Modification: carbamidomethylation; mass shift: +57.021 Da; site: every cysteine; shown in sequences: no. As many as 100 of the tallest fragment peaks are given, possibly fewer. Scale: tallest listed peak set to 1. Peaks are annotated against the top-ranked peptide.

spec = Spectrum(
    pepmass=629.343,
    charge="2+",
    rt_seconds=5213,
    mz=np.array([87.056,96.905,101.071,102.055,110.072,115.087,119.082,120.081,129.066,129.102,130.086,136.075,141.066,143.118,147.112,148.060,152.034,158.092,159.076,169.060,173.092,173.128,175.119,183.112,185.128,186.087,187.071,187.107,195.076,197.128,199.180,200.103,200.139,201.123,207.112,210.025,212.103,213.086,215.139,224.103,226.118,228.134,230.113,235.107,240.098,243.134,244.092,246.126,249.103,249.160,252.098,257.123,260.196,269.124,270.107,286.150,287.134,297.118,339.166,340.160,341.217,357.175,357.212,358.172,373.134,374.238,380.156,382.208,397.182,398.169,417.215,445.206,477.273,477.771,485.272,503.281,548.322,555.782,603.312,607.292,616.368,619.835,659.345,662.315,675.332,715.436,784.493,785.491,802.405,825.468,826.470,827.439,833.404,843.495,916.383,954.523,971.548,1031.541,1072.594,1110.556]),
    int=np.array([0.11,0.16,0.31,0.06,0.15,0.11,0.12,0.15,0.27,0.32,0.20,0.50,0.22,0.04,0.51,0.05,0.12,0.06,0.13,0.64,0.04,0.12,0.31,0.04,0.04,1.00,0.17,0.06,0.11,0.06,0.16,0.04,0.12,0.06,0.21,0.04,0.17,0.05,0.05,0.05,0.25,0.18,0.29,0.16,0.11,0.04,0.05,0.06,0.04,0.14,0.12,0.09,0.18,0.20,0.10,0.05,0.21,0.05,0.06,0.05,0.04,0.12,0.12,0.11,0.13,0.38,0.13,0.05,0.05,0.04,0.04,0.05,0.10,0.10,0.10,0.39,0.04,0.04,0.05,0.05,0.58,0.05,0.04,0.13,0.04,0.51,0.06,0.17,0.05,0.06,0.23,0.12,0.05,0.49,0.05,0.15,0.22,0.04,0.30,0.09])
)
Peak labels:
147.11: y1 +K
260.20: y2 +L
374.24: y3 +N
503.28: y4 +E
616.37: y5 +L
715.44: y6 +V
843.50: y7 +Q
971.55: y8 +Q
1072.59: y9 +T
186.09: b2 +GQ
287.13: b3 +T
129.10: y1-H2O
130.09: y1-NH3
357.21: y3-NH3
485.27: y4-H2O
826.47: y7-NH3
954.52: y8-NH3
477.27: y8-H2O++
477.77: y8-NH3++
169.06: b2-NH3
269.12: b3-H2O
270.11: b3-NH3
397.18: b4-H2O
398.17: b4-NH3
158.09: a2
200.14: int(QV-CO)
212.10: int(QT-H2O)
215.14: int(LE-CO)
228.13: int(QV)
230.11: int(QT)
243.13: int(LE)
244.09: int(EN)
257.12: int(QQ)
339.17: int(LEN-H2O)
340.16: int(QTQ-H2O)
341.22: int(QVL)
357.18: int(LEN)
358.17: int(QTQ)
87.06: N immonium
101.07: Q immonium
102.06: E immonium
Top hit: GQTQQVLENLK, confident
Modifications: none | Molecular formula: C53H92N16O19 | Share of listed intensity explained: 60% | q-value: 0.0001

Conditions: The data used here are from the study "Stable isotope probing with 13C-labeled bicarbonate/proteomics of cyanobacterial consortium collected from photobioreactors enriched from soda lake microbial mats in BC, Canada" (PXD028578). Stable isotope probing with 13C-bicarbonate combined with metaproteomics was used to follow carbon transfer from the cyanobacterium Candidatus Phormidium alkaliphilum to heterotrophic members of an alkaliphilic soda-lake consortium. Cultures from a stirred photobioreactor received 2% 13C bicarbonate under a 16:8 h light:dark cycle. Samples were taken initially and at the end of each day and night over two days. Sample details: organism: cyanobacterial consortium (Candidatus Phormidium alkaliphilum with heterotrophic bacteria); material: cell pellet; treatment: 13C-bicarbonate (2% 13C); setting: stirred photobioreactor, 16:8 h light:dark. The peptides come from proteins digested with trypsin. Peptides were fragmented with HCD and the spectra were recorded on Q Exactive.